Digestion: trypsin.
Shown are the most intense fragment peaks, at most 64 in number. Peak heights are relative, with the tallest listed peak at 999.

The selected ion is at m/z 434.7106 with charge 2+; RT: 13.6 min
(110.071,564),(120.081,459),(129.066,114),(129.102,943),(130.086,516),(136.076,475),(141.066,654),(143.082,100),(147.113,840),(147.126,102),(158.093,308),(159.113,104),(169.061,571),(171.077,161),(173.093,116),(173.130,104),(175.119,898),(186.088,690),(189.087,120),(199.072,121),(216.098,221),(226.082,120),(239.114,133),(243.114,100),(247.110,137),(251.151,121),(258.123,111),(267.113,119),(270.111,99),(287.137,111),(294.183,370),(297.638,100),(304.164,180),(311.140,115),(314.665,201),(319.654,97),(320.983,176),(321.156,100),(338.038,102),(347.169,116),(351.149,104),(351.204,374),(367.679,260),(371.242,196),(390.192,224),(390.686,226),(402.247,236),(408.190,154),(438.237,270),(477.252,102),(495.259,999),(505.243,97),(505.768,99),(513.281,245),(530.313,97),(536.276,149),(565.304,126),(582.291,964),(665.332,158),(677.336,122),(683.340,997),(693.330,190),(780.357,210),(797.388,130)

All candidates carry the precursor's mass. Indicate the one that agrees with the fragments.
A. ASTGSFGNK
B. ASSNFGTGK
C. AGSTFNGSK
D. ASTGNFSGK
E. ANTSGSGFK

E, sequence ANTSGSGFK. b and y ions matched to peaks: 2 for A, 2 for B, 4 for C, 3 for D and 10 for E.

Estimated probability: 0.99
Matched peaks: 147.113 [y1]; 294.183 [y2]; 351.204 [y3]; 438.237 [y4]; 495.259 [y5]; 582.291 [y6]; 683.340 [y7]; 797.388 [y8]; 186.088 [b2]; 287.137 [b3]; 129.102 [y1-H2O]; 130.086 [y1-NH3]; 477.252 [y5-H2O]; 665.332 [y7-H2O]; 780.357 [y8-NH3]; 390.192 [y8-H2O^2+]; 390.686 [y8-NH3^2+]; 169.061 [b2-NH3]; 270.111 [b3-NH3]; 158.093 [a2]; 171.077 [int(TS-H2O)]; 189.087 [int(TS)]; 216.098 [int(NT)]; 120.081 [imm(F)]